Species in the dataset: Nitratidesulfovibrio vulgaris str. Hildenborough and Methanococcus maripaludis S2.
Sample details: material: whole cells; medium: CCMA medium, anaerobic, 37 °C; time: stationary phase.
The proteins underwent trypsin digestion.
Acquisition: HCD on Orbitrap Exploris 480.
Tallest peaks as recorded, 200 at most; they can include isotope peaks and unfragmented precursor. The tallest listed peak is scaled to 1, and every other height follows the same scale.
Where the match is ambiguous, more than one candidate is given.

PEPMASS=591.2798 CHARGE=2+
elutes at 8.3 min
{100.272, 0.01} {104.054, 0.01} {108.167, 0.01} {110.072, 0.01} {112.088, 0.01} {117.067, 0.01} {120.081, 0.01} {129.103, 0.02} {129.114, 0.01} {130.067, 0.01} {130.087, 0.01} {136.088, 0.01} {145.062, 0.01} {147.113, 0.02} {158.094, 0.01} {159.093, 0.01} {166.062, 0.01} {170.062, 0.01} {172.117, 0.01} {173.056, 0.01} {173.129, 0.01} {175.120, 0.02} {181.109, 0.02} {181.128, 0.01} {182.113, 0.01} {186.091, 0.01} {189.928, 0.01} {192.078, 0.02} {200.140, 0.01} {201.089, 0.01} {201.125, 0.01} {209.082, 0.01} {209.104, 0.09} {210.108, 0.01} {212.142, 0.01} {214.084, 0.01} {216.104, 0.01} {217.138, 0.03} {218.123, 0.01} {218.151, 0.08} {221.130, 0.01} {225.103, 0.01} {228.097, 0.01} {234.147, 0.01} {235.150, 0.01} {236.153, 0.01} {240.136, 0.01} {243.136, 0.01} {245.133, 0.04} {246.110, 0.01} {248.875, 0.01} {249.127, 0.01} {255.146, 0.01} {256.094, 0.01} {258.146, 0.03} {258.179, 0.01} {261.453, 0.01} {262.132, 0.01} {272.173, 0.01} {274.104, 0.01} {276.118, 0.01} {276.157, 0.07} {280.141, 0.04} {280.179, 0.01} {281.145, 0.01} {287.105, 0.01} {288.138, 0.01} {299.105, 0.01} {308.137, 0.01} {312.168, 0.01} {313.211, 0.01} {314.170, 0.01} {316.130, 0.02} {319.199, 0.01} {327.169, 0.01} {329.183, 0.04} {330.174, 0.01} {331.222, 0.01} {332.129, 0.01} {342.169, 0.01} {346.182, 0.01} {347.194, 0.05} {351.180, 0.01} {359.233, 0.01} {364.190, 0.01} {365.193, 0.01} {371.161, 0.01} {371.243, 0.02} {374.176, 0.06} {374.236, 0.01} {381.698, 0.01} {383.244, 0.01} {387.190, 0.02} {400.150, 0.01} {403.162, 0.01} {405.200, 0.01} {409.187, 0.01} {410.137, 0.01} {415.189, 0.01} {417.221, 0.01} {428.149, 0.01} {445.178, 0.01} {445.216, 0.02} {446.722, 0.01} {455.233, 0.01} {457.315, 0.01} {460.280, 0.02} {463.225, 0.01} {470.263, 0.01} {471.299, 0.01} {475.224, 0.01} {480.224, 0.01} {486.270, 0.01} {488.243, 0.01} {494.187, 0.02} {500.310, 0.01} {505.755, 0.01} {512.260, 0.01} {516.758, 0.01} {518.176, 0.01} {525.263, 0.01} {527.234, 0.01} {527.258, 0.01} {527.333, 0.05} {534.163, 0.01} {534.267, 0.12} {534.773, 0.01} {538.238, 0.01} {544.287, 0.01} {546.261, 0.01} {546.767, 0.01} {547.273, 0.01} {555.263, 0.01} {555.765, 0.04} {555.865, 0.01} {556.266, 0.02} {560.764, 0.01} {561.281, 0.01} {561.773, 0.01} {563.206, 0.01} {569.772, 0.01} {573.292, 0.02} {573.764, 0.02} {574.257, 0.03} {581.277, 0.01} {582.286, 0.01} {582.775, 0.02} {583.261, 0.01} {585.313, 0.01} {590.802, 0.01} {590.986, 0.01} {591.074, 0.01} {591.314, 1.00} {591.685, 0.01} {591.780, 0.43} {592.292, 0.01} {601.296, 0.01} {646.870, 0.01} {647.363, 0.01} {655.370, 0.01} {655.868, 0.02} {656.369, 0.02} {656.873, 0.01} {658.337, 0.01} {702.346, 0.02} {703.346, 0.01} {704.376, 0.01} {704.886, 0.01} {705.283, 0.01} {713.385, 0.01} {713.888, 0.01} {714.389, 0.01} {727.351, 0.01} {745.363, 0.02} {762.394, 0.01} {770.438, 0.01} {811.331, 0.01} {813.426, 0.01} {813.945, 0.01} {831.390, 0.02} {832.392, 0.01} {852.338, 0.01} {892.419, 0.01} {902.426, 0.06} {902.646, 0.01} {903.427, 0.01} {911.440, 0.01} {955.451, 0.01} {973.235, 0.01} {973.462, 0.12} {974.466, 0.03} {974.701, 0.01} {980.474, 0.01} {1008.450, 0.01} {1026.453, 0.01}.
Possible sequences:
* AHAAETDDVPR 0.90
Modified residues: none; Chemical formula: C48H76N16O19; Share of listed intensity explained: 18%; Bond coverage: 10 of 10; Protein: Tartrate dehydratase alpha subunit, putative (DVU_3264, Q726A9)
What each peak is:
y9: 973.46
b2: 209.10
y8: 902.43
b3: 280.14
y10 2+: 555.77
y9 isotope: 974.47
y1: 175.12
p-NH3 2+: 582.78
y7: 831.39
y3: 371.24
a2: 181.11
y10 2+ isotope: 556.27
y6: 702.35
immonium H: 110.07
y4: 486.27
y8 isotope: 903.43
y2-NH3: 255.15
y2: 272.17
b4: 351.18
b8: 811.33
b5: 480.22
b3-H2O: 262.13
y5: 601.30
immonium R-NH3: 112.09
y6 isotope: 703.35
y7 isotope: 832.39
y9-H2O: 955.45
y1-NH3: 158.09
b3 isotope: 281.15
immonium R: 129.11
b2 isotope: 210.11
b6: 581.28
int(HAAE): 409.19
a2 isotope: 182.11